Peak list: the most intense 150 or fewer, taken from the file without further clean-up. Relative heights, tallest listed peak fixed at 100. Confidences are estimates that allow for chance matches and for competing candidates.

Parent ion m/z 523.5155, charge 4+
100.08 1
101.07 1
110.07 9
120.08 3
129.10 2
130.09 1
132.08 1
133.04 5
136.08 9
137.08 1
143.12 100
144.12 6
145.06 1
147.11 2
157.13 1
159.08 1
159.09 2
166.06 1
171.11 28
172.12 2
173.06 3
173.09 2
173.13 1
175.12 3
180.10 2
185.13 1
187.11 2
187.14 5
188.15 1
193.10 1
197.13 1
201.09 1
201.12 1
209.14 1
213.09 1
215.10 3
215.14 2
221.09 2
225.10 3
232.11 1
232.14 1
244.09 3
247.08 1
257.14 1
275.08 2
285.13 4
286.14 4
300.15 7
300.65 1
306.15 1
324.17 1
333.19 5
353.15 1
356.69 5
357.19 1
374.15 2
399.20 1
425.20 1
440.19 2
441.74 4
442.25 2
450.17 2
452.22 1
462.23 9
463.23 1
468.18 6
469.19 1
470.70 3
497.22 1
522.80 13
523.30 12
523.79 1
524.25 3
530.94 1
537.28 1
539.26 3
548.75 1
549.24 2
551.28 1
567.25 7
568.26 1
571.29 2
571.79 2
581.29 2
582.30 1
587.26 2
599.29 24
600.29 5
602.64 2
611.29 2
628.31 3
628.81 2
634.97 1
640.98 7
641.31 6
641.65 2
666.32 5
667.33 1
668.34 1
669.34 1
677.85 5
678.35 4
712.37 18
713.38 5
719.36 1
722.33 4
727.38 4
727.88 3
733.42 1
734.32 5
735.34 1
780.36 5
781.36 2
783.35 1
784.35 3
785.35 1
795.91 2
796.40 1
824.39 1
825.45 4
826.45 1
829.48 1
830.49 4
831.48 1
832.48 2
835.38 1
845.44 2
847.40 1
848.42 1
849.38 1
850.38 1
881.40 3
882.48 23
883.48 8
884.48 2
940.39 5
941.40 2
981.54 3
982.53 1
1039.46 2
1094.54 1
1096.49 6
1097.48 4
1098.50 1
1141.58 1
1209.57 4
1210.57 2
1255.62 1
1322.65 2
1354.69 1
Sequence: AVDGASHVVNC(+57.02)VGILHETGR
Reliability: 99%
Elemental formula: C87H143N29O29S; Monoisotopic mass: 2090.0327 Da; Error: +0.1 ppm; Matched intensity: 63%; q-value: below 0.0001; Precursor neutral mass: 2090.033 Da; Residues whose order the peaks leave open: A1-V2, G4-S6
Peak identities:
y1	175.12
y2	232.14
y3	333.19
y4	462.23
y5	599.29
y5++	300.15
y6	712.37
y6++	356.69
y7	825.45
y8	882.48
y8++	441.74
y9	981.54
y10	1141.58
y10++	571.29
y11	1255.62
y11++	628.31
y12	1354.69
y12++	677.85
y13++	727.38
y14++	795.91
y14+++	530.94
y17+++	602.64
y18+++	640.98
b2	171.11
b12	1209.57
y12-NH3++	669.34
a2	143.12
int DG-CO	145.06
int AS	159.08
int DG	173.06
int VD-CO	187.11
int VD	215.10
int SH	225.10
int DGA	244.09
int NC(+57.02)-CO	247.08
int NC(+57.02)	275.08
int SHV-H2O	306.15
int SHV	324.17
int GASH	353.15
int VNC(+57.02)	374.15
H immonium	110.07
C(cam) immonium	133.04
a2 13C	144.12
b2 13C	172.12
y5++ 13C	300.65
y6++ 13C	357.19
y8++ 13C	442.25
y10++ 13C	571.79
y5 13C	600.29
y11++ 13C	628.81
y18+++ 13C	641.31
y18+++ 13C2	641.65
y12++ 13C	678.35
y6 13C	713.38
y13++ 13C	727.88
y14++ 13C	796.40
y7 13C	826.45
y8 13C	883.48
y8 13C2	884.48
b12 13C	1210.57

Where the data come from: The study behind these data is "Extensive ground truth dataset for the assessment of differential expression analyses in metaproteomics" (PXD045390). Proteolytic enzyme: trypsin. Acquired on Orbitrap Exploris 480 with HCD.